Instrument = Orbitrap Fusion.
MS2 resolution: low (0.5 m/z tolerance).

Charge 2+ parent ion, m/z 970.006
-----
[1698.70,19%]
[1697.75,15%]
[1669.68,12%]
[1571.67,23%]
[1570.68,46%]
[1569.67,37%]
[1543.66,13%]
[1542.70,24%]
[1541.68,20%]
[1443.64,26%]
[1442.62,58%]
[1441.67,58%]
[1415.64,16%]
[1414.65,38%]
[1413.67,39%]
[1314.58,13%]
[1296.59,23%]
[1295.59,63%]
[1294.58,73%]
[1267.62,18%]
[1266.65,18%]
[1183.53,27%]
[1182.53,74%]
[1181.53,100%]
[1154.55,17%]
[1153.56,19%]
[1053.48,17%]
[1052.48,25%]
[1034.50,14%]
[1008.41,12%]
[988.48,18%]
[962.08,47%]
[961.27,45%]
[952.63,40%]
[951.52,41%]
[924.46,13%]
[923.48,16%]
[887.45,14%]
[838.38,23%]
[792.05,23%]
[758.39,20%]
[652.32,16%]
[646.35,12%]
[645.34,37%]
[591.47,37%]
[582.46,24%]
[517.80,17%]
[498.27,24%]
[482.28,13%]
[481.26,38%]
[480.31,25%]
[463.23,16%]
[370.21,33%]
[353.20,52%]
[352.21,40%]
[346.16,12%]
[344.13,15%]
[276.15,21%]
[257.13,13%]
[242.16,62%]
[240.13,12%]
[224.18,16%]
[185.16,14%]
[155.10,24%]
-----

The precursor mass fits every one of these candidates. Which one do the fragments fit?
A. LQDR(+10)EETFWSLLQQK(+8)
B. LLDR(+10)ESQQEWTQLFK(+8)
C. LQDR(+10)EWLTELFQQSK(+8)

LQDR(+10)EWLTELFQQSK(+8), option C.

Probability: 0.99
Explained peaks: 155.10 y1 | 370.21 y3 | 498.27 y4 | 645.34 y5 | 758.39 y6 | 887.45 y7 | 988.48 y8 | 792.05 y12(2+) | 652.32 b5 | 838.38 b6 | 951.52 b7 | 1052.48 b8 | 1181.53 b9 | 591.47 b9(2+) | 1294.58 b10 | 1441.67 b11 | 1569.67 b12 | 352.21 y3-H2O | 353.20 y3-NH3 | 480.31 y4-H2O | 481.26 y4-NH3 | 1034.50 b8-H2O | 923.48 a7 | 1153.56 a9 | 1266.65 a10 | 224.18 b2-H2O or y2-H2O | 242.16 y2 or b2 | 1697.75 y13 or b13 | 961.27 p-H2O(2+) | 482.28 y4-NH3 isotope | 646.35 y5 isotope | 1053.48 b8 isotope | 1182.53 b9 isotope | 1295.59 b10 isotope | 1442.62 b11 isotope | 1570.68 b12 isotope